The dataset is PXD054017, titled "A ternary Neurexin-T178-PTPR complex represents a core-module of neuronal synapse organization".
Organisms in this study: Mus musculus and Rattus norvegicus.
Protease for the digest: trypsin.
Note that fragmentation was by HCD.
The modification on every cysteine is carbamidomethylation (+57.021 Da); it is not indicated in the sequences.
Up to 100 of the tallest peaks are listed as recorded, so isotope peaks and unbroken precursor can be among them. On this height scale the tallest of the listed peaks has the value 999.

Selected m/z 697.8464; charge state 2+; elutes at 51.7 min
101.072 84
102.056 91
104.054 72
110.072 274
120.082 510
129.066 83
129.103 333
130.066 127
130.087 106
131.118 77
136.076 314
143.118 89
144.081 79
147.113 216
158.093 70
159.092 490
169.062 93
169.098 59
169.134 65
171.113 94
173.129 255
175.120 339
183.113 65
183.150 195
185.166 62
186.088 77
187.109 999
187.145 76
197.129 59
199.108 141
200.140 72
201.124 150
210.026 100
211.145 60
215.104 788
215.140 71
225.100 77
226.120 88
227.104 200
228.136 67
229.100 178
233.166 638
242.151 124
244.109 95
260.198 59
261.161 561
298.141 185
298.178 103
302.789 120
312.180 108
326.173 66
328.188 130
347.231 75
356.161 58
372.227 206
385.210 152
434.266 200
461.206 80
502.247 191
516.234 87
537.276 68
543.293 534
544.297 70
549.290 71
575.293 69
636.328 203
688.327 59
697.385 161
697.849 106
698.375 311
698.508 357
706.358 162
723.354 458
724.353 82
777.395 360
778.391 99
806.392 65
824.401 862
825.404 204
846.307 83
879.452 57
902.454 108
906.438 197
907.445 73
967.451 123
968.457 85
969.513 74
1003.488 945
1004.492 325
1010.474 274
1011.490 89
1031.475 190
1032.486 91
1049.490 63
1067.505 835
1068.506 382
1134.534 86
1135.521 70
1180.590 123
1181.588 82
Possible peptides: {"DVIGWTSSDSSLK": "near certain"}
Theoretical neutral mass: 1393.6725 Da
Mass error: +4.1 ppm
Intensity explained: 37%
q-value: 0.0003
Residues the ladder does not order: D1-V2
Interpreted peaks: a2+ at 187.109 | y8+ at 824.401 | y10+ at 1067.505 | b2+ at 215.104 | imm. W at 159.092 | y7+ at 723.354 | y10+ isotope at 1068.506 | y1-H2O+ at 129.103 | y1+ at 147.113 | y8+ isotope at 825.404 | y6+ at 636.328 | y4+ at 434.266 | b4+ at 385.210 | b3+ at 328.188 | y11+ at 1180.590 | precursor++ at 697.849 | y1-NH3+ at 130.087 | y7+ isotope at 724.353 | y11+ isotope at 1181.588 | y3+ at 347.231 | y5+ at 549.290 | y8-H2O+ at 806.392 | y10-H2O+ at 1049.490 | y2+ at 260.198